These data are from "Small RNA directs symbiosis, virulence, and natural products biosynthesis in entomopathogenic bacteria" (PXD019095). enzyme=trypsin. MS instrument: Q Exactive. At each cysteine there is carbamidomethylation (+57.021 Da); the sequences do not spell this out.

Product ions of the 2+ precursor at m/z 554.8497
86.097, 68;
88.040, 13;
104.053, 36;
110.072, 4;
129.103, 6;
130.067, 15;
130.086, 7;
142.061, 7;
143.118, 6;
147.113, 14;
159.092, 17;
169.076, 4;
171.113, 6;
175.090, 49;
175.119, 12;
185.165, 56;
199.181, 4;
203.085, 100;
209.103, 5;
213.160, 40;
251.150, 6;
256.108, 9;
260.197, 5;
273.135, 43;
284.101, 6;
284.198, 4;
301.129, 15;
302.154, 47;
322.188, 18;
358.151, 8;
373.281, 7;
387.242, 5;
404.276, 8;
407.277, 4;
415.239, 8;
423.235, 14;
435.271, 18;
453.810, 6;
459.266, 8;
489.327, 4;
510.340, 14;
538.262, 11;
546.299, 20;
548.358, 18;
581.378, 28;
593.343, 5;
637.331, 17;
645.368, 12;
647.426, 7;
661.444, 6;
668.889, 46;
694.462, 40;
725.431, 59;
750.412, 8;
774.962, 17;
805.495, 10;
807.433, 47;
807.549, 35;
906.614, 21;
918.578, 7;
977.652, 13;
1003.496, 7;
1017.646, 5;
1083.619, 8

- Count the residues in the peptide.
  The peptide is 10 residues long.

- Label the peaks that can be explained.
  y1 at 147.113, y2 at 260.197, y3 at 373.281, y4 at 510.340, y5 at 581.378, y6 at 694.462, y7 at 807.549, y7²⁺ at 404.276, y8 at 906.614, y8²⁺ at 453.810, y9 at 977.652, y9²⁺ at 489.327, b2 at 203.085, b3 at 302.154, b4 at 415.239, y1-H2O at 129.103, y1-NH3 at 130.086, a2 at 175.090, a4 at 387.242, internal AV-CO at 143.118, internal AV at 171.113, internal AH at 209.103, internal HL at 251.150, internal AVL at 284.198, internal IAH at 322.188, internal LIAH at 435.271, imm. L/I at 86.097, imm. M at 104.053, imm. H at 110.072

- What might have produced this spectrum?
  MAVLIAHLLK (prob. 99%)
Likely also present: LVLPRPEIVVSGINR, charge 3, m/z 554.67; its peaks: y1 at 175.119, b2 at 213.160, y4 at 459.266, y5 at 546.299, y6 at 645.368, b7 at 805.495, b8 at 918.578, b9 at 1017.646, y10 at 1083.619